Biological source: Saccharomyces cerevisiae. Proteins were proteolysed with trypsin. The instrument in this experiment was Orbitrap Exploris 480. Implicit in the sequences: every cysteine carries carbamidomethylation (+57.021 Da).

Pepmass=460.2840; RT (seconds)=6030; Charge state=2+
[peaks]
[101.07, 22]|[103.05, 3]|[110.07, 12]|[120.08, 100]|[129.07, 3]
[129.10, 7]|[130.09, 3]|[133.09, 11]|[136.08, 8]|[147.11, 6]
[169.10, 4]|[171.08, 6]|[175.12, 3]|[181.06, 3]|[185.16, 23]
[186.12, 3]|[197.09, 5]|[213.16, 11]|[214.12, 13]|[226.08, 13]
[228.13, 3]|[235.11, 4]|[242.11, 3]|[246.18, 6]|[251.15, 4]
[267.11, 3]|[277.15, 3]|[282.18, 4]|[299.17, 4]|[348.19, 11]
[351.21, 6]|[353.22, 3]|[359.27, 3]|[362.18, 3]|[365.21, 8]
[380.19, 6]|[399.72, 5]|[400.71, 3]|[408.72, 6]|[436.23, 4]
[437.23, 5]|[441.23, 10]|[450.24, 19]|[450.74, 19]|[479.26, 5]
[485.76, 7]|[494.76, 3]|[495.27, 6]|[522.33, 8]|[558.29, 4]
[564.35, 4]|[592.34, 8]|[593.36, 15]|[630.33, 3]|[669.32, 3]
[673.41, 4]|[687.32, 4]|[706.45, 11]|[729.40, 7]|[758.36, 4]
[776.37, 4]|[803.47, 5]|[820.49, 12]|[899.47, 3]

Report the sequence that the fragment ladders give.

Neutral precursor mass: 918.553 Da, from m/z 460.2840 at charge 2+.

Reading from the C-terminal end, the y series starts at water plus a proton (19.018):
y1 147.11: +128.09 = K
y2 246.18: +99.07 = V
y3 359.27: +113.09 = L/I
y4 522.33: +163.06 = Y
y5 593.36: +71.03 = A
y6 706.45: +113.09 = L/I
y7 820.49: +114.04 = N
Going from the last y ion to the whole peptide (MH+): 99.07 = V

Result: VNLAYLVK, 918.554 Da (calculated). The steps do not tell L from I, so the letters chosen there are not shown by the ladders.

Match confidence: 99%
Annotated peaks:
mz,ion
147.11,y1
246.18,y2
359.27,y3
522.33,y4
593.36,y5
706.45,y6
820.49,y7
214.12,b2
129.10,y1-H2O
130.09,y1-NH3
803.47,y7-NH3
197.09,b2-NH3
186.12,a2
136.08,Y immonium